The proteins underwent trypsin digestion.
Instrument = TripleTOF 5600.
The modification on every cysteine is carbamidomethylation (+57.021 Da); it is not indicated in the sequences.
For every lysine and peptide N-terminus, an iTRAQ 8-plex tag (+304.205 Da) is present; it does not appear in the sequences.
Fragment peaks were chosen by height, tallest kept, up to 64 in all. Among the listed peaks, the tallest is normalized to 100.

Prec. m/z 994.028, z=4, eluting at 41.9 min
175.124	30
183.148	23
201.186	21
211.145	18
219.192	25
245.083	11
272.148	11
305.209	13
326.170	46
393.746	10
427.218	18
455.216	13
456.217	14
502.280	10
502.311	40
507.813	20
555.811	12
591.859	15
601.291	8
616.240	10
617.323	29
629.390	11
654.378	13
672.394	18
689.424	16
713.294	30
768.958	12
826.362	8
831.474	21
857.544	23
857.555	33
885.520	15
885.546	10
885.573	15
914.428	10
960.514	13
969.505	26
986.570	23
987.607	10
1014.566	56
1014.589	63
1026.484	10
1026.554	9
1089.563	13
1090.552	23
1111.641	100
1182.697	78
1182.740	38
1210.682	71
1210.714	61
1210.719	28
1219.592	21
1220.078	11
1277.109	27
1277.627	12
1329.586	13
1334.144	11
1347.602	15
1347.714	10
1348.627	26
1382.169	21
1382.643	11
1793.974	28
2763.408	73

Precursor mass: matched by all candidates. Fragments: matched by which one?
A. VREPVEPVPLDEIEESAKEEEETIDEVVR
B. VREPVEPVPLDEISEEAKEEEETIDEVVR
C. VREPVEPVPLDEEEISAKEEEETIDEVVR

C. Tally of matched b and y ions: 16 for A, 15 for B and 18 for C.

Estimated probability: 0.99
Assigned peaks: EPV internal (326.170); b4^2 (393.746); EPVE internal (455.216); y10-NH3^2 (601.291); y5 (617.323); b9^2 (654.378); b3-NH3 (672.394); b3 (689.424); PLDEEE internal (713.294); a5 (857.555); b5 (885.546); y8 (960.514); y14^2 (969.505); b6 (1014.589); y9 (1089.563); y16^2 (1090.552); b7 (1111.641); b8 (1210.714); y18^2 (1219.592); y19^2 (1277.109); y11 (1347.602); y21^2 (1382.169); b13 (1793.974); y21 (2763.408)